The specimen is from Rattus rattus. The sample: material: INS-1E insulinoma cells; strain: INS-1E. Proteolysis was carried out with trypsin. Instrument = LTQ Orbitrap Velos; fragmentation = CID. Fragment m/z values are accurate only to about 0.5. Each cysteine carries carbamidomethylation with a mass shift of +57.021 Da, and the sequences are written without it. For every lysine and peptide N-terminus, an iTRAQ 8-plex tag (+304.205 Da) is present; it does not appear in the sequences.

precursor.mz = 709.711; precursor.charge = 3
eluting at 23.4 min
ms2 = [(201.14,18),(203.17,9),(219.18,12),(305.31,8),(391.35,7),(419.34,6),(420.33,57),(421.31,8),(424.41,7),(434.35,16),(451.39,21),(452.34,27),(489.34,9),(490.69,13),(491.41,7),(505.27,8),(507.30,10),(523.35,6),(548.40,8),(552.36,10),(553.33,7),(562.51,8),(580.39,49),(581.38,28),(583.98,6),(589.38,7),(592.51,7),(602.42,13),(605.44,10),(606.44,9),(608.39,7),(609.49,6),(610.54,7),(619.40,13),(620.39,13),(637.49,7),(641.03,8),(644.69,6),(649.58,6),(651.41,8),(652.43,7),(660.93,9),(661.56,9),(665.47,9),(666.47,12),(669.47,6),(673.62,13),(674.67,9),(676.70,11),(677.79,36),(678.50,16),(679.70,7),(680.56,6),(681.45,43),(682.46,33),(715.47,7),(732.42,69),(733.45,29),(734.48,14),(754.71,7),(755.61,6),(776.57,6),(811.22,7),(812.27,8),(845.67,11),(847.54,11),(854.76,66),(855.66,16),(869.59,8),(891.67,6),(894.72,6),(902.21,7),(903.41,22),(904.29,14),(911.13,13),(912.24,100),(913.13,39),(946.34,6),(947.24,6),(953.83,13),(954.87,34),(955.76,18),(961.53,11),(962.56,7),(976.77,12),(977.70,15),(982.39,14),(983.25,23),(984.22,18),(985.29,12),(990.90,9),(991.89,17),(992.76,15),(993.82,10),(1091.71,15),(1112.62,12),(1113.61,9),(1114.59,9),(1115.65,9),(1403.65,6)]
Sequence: DSINKNDLNNSER
Confidence: almost certain
PTMs: only the fixed ones
Formula: C73[13C]14H147N27[15N]2O32
Monoisotopic mass: 2126.1177 Da
Matched intensity: 30%
Bonds covered: 9 of 12
Measured neutral mass: 2126.111 Da
Order taken from the database: I3-K5, E12-R13
Explained peaks: 391.35 [y3+] | 505.27 [y4+] | 619.40 [y5+] | 732.42 [y6+] | 847.54 [y7+] | 424.41 [y7++] | 961.53 [y8+] | 811.22 [y11++] | 854.76 [y12++] | 420.33 [b1+] | 507.30 [b2+] | 583.98 [b5++] | 641.03 [b6++] | 812.27 [b9++] | 912.24 [b11++] | 489.34 [b2-H2O+] | 592.51 [a3+] | 421.31 [b1+ isotope] | 733.45 [y6+ isotope] | 962.56 [y8+ isotope]